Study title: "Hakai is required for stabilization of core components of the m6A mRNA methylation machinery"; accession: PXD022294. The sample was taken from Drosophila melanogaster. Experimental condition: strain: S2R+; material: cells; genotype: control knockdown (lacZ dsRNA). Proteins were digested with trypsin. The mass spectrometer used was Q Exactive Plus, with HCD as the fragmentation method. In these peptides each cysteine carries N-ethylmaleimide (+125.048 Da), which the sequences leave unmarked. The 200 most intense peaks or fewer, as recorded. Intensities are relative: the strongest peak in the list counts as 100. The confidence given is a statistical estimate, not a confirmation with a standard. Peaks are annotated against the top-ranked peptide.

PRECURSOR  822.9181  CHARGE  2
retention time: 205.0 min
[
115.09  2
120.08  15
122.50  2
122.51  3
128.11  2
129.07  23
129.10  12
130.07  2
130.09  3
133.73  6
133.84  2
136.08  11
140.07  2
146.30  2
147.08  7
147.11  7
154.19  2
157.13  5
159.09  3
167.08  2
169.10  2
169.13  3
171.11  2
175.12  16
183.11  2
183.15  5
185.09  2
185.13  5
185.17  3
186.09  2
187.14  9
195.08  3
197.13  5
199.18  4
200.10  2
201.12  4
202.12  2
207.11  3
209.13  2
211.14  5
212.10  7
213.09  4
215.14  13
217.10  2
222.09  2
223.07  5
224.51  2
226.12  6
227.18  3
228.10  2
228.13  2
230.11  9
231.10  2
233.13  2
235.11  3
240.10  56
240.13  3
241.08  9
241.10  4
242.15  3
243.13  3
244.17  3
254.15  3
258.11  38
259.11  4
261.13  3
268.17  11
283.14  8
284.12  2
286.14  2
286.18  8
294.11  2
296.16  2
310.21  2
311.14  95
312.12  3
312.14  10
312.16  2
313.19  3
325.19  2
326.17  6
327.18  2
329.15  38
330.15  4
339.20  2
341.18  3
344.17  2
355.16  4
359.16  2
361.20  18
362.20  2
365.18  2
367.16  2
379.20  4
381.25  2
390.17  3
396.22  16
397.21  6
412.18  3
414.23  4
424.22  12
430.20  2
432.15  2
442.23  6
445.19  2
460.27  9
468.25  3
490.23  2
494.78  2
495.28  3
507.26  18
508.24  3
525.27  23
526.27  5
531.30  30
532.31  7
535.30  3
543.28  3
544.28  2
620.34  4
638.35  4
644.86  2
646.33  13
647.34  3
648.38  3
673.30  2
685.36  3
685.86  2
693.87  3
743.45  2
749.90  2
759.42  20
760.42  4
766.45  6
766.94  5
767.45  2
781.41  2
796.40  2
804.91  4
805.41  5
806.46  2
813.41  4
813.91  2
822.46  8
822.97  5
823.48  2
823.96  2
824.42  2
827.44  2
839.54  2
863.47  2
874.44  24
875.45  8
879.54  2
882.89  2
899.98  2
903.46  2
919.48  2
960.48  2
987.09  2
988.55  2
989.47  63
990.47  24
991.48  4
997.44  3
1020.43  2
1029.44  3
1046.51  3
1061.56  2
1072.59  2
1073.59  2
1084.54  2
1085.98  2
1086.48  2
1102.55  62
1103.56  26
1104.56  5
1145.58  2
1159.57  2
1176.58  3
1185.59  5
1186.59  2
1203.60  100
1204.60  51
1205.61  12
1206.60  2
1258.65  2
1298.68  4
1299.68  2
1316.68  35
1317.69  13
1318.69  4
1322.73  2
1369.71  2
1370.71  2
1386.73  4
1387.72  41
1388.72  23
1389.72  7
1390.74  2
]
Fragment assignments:
m/z 1203.60: y(10)
m/z 311.14: b(3)-18
m/z 989.47: y(8)
m/z 1102.55: y(9)
m/z 240.10: b(2)-18
m/z 1204.60: y(10) isotope
m/z 1387.72: y(12)
m/z 329.15: b(3)
m/z 258.11: b(2)
m/z 1316.68: y(11)
m/z 531.30: y(4)
m/z 1103.56: y(9) isotope
m/z 874.44: y(7)
m/z 990.47: y(8) isotope
m/z 525.27: b(5)-18
m/z 1388.72: y(12) isotope
m/z 759.42: y(6)
m/z 361.20: y(2)
m/z 175.12: y(1)
m/z 646.33: y(5)
m/z 215.14: internal LT
m/z 1317.69: y(11) isotope
m/z 424.22: b(4)-18
m/z 1205.61: y(10) 2nd isotope
m/z 268.17: internal ALT-18
m/z 312.14: b(3)-18 isotope
m/z 241.08: b(2)-17
m/z 230.11: a(2)
m/z 187.14: internal LT-28
m/z 460.27: y(3)
m/z 875.45: y(7) isotope
m/z 286.18: internal ALT
m/z 1389.72: y(12) 2nd isotope
m/z 532.31: y(4) isotope
m/z 442.23: b(4)
m/z 526.27: b(5)-18 isotope
m/z 197.13: internal LT-18
m/z 1104.56: y(9) 2nd isotope
m/z 1185.59: y(10)-18
m/z 157.13: internal AL-28
m/z 185.13: internal AL
m/z 991.48: y(8) 2nd isotope
m/z 241.10: b(2)-18 isotope
m/z 1318.69: y(11) 2nd isotope
m/z 760.42: y(6) isotope
m/z 1298.68: y(11)-18
m/z 259.11: b(2) isotope
m/z 330.15: b(3) isotope
m/z 414.23: a(4)
m/z 638.35: b(6)-18
m/z 313.19: internal QAL
m/z 543.28: b(5)
m/z 647.34: y(5) isotope
m/z 685.36: y(12)-18^2+
m/z 312.12: b(3)-17
m/z 159.09: imm W
m/z 1084.54: y(9)-18
m/z 1299.68: y(11)-18 isotope
m/z 344.17: y(2)-17
m/z 445.19: internal TLDD
m/z 200.10: internal QA
m/z 685.86: y(12)-18^2+ isotope
m/z 544.28: b(5) isotope
m/z 286.14: internal DAV
m/z 362.20: y(2) isotope
m/z 1206.60: y(10) 3rd isotope
m/z 1186.59: y(10)-18 isotope
m/z 1369.71: y(12)-18
m/z 1370.71: y(12)-18 isotope
m/z 171.11: internal AV
Sequences that fit:
#1 EQALTLDDLDAVWR (confidence 99%)
Mods: none
Theoretical neutral mass: 1643.8155 Da
Mass error: +3.7 ppm
Bond coverage: 12 of 13
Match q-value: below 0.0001
Protein match: Probable ubiquitin carboxyl-terminal hydrolase FAF (faf, P55824)
Taxon: Drosophila melanogaster